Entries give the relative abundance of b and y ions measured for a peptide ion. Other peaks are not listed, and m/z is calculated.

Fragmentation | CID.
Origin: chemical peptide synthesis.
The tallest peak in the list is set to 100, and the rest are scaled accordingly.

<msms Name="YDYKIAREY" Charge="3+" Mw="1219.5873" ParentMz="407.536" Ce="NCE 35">
<moz>182.081 234.116 269.635 279.098 285.632 311.124 326.177 342.174 377.692 390.224 442.161 455.743 467.225 471.756 520.264 529.269 538.262 570.256 651.346</moz>
<abundance>12 2 2 24 3 1 8 3 3 41 3 2 8 100 17 100 24 2 16</abundance>
<label>"y1" "y3++" "y4++" "b2" "b4++" "y2" "y5++" "b5++" "b6++" "y6++" "b3" "b7++" "y3" "y7++" "b8++" "y8++" "y4" "b4" "y5"</label>
</msms>

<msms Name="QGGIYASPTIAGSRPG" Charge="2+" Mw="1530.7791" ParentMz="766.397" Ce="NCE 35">
<moz>243.109 329.193 356.193 416.225 473.247 519.256 544.284 588.804 590.293 657.368 673.857 677.325 680.354 702.367 728.881 855.468 875.426 942.500 988.510 1013.537 1059.547 1176.601 1203.600 1289.685 1346.706 1359.702</moz>
<abundance>2 5 10 4 24 7 41 6 11 7 5 12 19 1 4 100 1 98 11 64 8 59 2 2 2 4</abundance>
<label>"b3" "y3" "b4" "y4" "y5" "b5" "y6" "y12++" "b6" "y7" "y14++" "b7" "b14++" "y15++" "b15++" "y9" "b9" "y10" "b10" "y11" "b11" "y12" "b13" "y13" "y14" "b14"</label>
</msms>

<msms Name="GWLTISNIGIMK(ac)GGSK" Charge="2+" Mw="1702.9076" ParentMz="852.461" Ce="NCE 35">
<moz>244.108 291.166 348.188 357.192 458.240 466.765 518.293 523.787 567.303 571.324 623.845 649.334 658.356 674.369 707.382 730.911 735.892 762.418 772.399 779.408 819.439 823.950 885.483 932.523 942.504 1046.566 1055.588 1133.598 1186.629 1246.682 1347.730 1356.734 1413.756 1460.814 1470.777 1557.809</moz>
<abundance>2 2 15 9 8 2 18 2 4 10 8 35 7 14 4 19 8 16 10 6 100 20 21 23 4 19 13 66 10 15 16 13 4 6 3 10</abundance>
<label>"b2" "y3" "y4" "b3" "b4" "y9++" "y5" "y10++" "y11++" "b5" "y12++" "y6" "b6" "y13++" "b13++" "y14++" "b14++" "y7" "b7" "b15++" "y8" "y15++" "b8" "y9" "b9" "y10" "b10" "y11" "b11" "y12" "y13" "b12" "b13" "y14" "b14" "b15"</label>
</msms>

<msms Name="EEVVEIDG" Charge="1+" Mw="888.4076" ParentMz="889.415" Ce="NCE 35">
<moz>358.161 433.193 457.229 532.261 586.272 631.330 699.356 814.383</moz>
<abundance>7 5 11 7 38 4 100 65</abundance>
<label>"b3" "y4" "b4" "y5" "b5" "y6" "b6" "b7"</label>
</msms>

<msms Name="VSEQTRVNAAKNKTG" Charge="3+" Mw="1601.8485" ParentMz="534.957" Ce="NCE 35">
<moz>177.087 187.108 309.682 316.150 345.201 351.182 400.717 402.222 419.225 444.209 451.756 457.738 493.257 528.775 529.807 545.257 547.320 580.331 592.823 618.357 644.360 649.844 689.394 701.358 708.881 713.892 752.397 800.426 803.437 914.469 1056.543</moz>
<abundance>2 4 2 1 3 3 3 2 4 2 2 7 6 33 10 2 5 24 2 9 38 3 5 11 82 67 100 3 4 2 1</abundance>
<label>"y2" "b2" "y6++" "b3" "y7++" "b6++" "b7++" "y8++" "y4" "b4" "y9++" "b8++" "b9++" "b10++" "y10++" "b5" "y5" "y11++" "b11++" "y6" "y12++" "b12++" "y7" "b6" "y13++" "b13++" "y14++" "b7" "y8" "b8" "b10"</label>
</msms>

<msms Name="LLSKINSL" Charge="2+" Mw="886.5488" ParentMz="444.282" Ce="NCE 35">
<moz>132.102 219.134 227.175 314.207 333.177 378.734 387.740 555.386 574.356 661.388 669.429 756.461 774.472</moz>
<abundance>2 3 33 2 1 7 2 2 3 100 4 9 5</abundance>
<label>"y1" "y2" "b2" "b3" "y3" "b7++" "y7++" "b5" "y5" "y6" "b6" "b7" "y7"</label>
</msms>

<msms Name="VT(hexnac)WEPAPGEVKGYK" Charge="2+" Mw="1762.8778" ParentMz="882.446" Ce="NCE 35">
<moz>367.198 495.293 523.287 587.809 590.282 594.361 680.848 699.351 719.325 727.862 780.425 809.393 816.377 832.912 948.515 1045.568 1174.610 1360.690 1617.780</moz>
<abundance>7 2 4 2 1 8 29 1 1 1 38 5 1 4 3 100 9 13 4</abundance>
<label>"y3" "y4" "y10++" "y11++" "b3" "y5" "y12++" "b11++" "b4" "b12++" "y7" "b13++" "b5" "y13++" "y9" "y10" "y11" "y12" "b13"</label>
</msms>

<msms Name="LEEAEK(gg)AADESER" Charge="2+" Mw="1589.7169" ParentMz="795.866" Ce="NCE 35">
<moz>243.134 304.162 372.177 391.194 443.214 510.241 520.236 536.251 572.256 574.763 610.281 635.263 674.802 706.300 739.324 777.337 814.394 885.431 956.468 1019.475 1071.495 1148.518 1200.538 1219.555 1287.570 1348.598 1416.613</moz>
<abundance>5 4 9 19 11 6 41 2 10 3 11 53 27 74 61 100 19 23 22 48 19 22 9 20 2 6 5</abundance>
<label>"b2" "y2" "b3" "y3" "b4" "y8++" "y4" "b9++" "b5" "y9++" "y10++" "y5" "y11++" "y6" "y12++" "y7" "b6" "b7" "b8" "y8" "b9" "y9" "b10" "y10" "b11" "y11" "b12"</label>
</msms>

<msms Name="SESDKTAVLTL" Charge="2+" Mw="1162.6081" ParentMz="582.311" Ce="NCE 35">
<moz>217.082 233.150 304.114 346.234 419.141 445.302 466.240 516.764 547.236 617.387 648.284 719.321 745.482 818.389 860.509 931.473 947.541 1032.521</moz>
<abundance>8 39 1 29 2 5 9 100 6 2 4 12 2 67 3 69 19 7</abundance>
<label>"b2" "y2" "b3" "y3" "b4" "y4" "b9++" "b10++" "b5" "y6" "b6" "b7" "y7" "b8" "y8" "b9" "y9" "b10"</label>
</msms>

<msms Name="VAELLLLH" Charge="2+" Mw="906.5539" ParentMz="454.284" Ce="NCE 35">
<moz>156.077 171.113 269.161 300.155 369.231 382.245 404.750 413.239 495.329 526.324 608.413 639.408 737.456 752.492 808.493</moz>
<abundance>8 39 20 21 10 45 2 30 49 27 38 11 100 7 15</abundance>
<label>"y1" "b2" "y2" "b3" "y6++" "y3" "y7++" "b4" "y4" "b5" "y5" "b6" "y6" "b7" "y7"</label>
</msms>

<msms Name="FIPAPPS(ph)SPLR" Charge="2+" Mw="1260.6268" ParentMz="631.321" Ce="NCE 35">
<moz>261.160 288.203 358.213 368.673 385.256 417.199 429.250 452.718 472.288 501.244 526.302 557.786 623.355 736.339 833.392 904.429 1001.482 1087.522 1114.566</moz>
<abundance>3 2 3 3 2 13 5 15 2 100 2 3 14 1 9 1 9 1 1</abundance>
<label>"b2" "y2" "b3" "y6++" "y3" "y7++" "b4" "y8++" "y4" "y9++" "b5" "y10++" "b6" "y6" "y7" "y8" "y9" "b10" "y10"</label>
</msms>

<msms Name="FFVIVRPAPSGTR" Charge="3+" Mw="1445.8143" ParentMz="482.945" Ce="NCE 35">
<moz>259.140 295.144 343.185 381.737 394.213 421.236 430.263 465.782 470.770 507.297 517.273 527.312 576.846 636.859 650.380 685.363</moz>
<abundance>1 23 1 7 10 5 2 3 10 3 2 51 100 1 5 5</abundance>
<label>"y5++" "b2" "y7++" "b6++" "b3" "y8++" "b7++" "b8++" "y9++" "b4" "y5" "y10++" "y11++" "b12++" "y12++" "y7"</label>
</msms>